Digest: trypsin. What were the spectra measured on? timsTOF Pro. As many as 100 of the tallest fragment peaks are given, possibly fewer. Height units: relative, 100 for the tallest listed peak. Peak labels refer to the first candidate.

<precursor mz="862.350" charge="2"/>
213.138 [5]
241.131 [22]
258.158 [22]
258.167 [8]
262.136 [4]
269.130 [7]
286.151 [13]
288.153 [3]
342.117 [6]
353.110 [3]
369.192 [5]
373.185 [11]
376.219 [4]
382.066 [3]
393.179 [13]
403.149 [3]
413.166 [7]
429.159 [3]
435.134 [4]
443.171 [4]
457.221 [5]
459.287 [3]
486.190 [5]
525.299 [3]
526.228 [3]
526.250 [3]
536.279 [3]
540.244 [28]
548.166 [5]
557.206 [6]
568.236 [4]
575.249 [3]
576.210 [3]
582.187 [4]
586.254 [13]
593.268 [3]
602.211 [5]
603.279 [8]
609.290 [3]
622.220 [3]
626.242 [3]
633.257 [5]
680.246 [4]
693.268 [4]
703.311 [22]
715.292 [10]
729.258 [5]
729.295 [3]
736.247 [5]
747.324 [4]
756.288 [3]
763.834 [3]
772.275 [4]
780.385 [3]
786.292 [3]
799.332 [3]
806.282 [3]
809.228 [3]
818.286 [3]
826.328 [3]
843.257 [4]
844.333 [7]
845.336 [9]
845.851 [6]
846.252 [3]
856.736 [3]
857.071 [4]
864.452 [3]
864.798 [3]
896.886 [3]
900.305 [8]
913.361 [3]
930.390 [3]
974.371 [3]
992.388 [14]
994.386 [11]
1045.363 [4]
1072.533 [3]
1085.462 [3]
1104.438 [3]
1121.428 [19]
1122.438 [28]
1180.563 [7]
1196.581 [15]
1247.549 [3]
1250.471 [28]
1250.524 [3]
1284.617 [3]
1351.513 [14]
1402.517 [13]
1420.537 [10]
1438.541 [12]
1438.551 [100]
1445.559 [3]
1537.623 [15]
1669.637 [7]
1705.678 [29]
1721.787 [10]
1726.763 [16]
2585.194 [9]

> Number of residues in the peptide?
13 residues long.

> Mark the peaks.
{"262.14": "y2+", "393.18": "y3+", "540.24": "y4+", "703.31": "y5+", "992.39": "y7+", "1121.43": "y8+", "1250.47": "y9+", "1351.51": "y10+", "1438.55": "y11+", "1537.62": "y12+", "286.15": "b2+", "373.19": "b3+", "603.28": "b5+", "845.34": "y6-H2O+", "974.37": "y7-H2O+", "1420.54": "y11-H2O+", "258.16": "a2+", "288.15": "int VST", "548.17": "int EEEC(+57.02)", "557.21": "int YFMD", "582.19": "int EEC(+57.02)Y", "602.21": "int C(+57.02)YFM"}

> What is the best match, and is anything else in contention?
WVSTEEEC(+57.02)YFMDK
Certainty: 99%
Other contenders: none close

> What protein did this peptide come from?
Heme-binding protein 1 (LOC115170880, A0A673XAC0, Salmo trutta), residues 66 to 78.

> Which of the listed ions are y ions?
y2, y3, y4, y5, y7, y8, y9, y10, y11 and y12.

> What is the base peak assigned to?
For m/z 1438.551, the assignment is y11+: the last 11 residues (STEEECYFMDK), charge 1+.